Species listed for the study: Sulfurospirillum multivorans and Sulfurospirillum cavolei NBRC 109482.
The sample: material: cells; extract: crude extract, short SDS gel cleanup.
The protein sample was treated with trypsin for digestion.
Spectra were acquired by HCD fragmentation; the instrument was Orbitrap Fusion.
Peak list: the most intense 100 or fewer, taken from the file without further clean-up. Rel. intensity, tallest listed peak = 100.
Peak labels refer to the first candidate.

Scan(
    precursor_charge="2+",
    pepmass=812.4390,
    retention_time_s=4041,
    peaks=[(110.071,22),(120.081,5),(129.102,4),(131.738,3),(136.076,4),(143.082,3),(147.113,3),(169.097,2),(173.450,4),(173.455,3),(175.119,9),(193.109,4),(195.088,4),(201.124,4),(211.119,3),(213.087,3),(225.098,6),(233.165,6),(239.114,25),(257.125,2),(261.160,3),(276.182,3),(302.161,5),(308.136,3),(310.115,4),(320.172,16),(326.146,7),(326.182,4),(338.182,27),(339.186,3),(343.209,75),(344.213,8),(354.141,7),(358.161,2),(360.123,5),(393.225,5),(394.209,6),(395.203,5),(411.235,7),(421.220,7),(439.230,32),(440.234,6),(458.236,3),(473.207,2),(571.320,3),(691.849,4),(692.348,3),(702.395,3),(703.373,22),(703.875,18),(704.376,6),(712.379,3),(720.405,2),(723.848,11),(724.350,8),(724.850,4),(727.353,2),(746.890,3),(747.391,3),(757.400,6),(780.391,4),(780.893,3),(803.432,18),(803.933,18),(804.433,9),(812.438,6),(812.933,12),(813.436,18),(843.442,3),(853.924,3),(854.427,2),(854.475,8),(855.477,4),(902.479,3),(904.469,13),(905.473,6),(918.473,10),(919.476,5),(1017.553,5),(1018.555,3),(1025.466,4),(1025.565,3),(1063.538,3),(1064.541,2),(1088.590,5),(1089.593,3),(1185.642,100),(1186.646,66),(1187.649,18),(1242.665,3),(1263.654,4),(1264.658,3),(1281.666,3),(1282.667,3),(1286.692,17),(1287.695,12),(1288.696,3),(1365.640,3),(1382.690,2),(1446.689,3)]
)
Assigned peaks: 175.119 y1+ +R, 343.209 y3+ +PA, 458.236 y4+ +D, 571.320 y5+ +L, 757.400 y6+ +W, 904.469 y7+ +F, 1017.553 y8+ +I, 1088.590 y9+ +A, 1185.642 y10+ +P, 1286.692 y11+ +T, 712.379 y12++ +H, 201.124 b2+ +LS, 338.182 b3+ +H, 439.230 b4+ +T, 720.405 b7+ +PAI, 1281.666 b11+, 326.182 y3-NH3+, 703.373 y12-H2O++, 746.890 y13-H2O++, 320.172 b3-H2O+, 421.220 b4-H2O+, 702.395 b7-H2O+, 1263.654 b11-H2O+, 411.235 a4+, 803.432 precursor-H2O++, 812.438 precursor++, 169.097 internal PA, 211.119 internal HT-CO, 213.087 internal DP, 225.098 internal SH, 233.165 internal IF-CO, 239.114 internal HT, 261.160 internal IF, 308.136 internal SHT-H2O, 326.146 internal SHT, 110.071 immonium H, 120.081 immonium F, 339.186 b3+ iso1, 344.213 y3+ iso1, 440.234 b4+ iso1, 703.875 y12-H2O++ iso1, 704.376 y12-H2O++ iso2, 747.391 y13-H2O++ iso1, 803.933 precursor-H2O++ iso1, 804.433 precursor-H2O++ iso2, 812.933 precursor++ iso1, 813.436 precursor++ iso2, 905.473 y7+ iso1, 1018.555 y8+ iso1, 1089.593 y9+ iso1, 1186.646 y10+ iso1, 1187.649 y10+ iso2, 1264.658 b11-H2O+ iso1, 1282.667 b11+ iso1, 1287.695 y11+ iso1, 1288.696 y11+ iso2
Call: LSHTPAIFWLDPAR
Estimated probability: 0.99
Formula: C77H114N20O19
Mass error: +4.0 ppm
Explained intensity: 79%
Bond coverage: 11 of 13
From protein: Isocitrate dehydrogenase [NADP] (icd, A0AA86ANI6)
Species: Sulfurospirillum multivorans
Order not fixed by the main ion series: L1-S2, P12-A13